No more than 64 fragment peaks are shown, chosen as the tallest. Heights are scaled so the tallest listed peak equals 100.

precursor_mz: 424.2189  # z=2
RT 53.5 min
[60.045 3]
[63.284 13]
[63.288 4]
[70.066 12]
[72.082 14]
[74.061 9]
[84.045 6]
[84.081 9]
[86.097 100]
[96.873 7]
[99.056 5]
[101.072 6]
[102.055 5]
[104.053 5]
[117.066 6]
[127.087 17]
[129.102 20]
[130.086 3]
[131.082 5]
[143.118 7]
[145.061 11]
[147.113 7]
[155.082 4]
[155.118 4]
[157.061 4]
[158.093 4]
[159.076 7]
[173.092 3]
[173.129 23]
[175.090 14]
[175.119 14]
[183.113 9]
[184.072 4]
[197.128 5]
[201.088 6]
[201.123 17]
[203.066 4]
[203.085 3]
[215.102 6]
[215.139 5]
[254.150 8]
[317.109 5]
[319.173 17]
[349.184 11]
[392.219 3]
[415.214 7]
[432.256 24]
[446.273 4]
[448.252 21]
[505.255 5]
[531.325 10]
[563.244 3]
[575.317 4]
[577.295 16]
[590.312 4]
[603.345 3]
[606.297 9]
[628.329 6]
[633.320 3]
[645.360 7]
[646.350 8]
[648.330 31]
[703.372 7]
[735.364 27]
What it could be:
1) GSGDVISGR (confidence 99%)
Mods: none; Mass error: +4.4 ppm; Matched intensity: 36%; Bonds covered: 6 of 8; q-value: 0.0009; Residues whose order the peaks leave open: G1-S2, S7-G8
Fragment matches: 175.119 = y1, 319.173 = y3, 432.256 = y4, 531.325 = y5, 646.350 = y6, 703.372 = y7, 145.061 = b2, 317.109 = b4, 158.093 = y1-NH3, 184.072 = b3-H2O, 117.066 = a2, 415.214 = prec-H2O(2+), 60.045 = Imm-S, 72.082 = Imm-V, 86.097 = Imm-L/I

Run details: The sample: organism: Synechococcus; treatment: cyanophage infection. The digesting enzyme was trypsin. Instrument: Q Exactive (fragmentation by HCD).